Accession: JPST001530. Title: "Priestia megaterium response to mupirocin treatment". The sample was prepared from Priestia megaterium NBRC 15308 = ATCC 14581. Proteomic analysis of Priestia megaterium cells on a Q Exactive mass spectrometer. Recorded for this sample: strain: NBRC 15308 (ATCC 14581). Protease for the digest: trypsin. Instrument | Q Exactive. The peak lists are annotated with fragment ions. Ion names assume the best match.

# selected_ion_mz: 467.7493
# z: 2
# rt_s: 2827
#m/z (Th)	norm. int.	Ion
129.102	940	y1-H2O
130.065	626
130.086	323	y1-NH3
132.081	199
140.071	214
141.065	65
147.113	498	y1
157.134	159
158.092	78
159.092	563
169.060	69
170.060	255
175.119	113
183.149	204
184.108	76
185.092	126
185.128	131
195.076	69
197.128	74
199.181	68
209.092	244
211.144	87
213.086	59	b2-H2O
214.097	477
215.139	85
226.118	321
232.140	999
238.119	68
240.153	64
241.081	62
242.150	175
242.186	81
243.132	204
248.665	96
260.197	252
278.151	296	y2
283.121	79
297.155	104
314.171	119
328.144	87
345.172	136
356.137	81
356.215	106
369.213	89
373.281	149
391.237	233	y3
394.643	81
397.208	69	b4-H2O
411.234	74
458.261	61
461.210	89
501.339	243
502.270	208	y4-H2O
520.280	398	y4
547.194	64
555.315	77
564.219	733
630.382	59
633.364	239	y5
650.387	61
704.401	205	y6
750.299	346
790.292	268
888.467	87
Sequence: ETALELMK
ID confidence: 0.99
Competing matches: n/a
Modifications: none
Error: -0.1 ppm
Bonds covered: 6 of 7
From protein: Gamma-glutamyl phosphate reductase (proA, A0A0B6AVW8)
Position in protein: 184-191
Taxon: Priestia megaterium
Likely co-fragmented peptide: ANKPITDKLEEEGALLK, 4+, precursor 468.01. Ions: 260.197 y2, 373.281 y3, 411.234 b4, 501.339 y5, 630.382 y6, 888.467 y8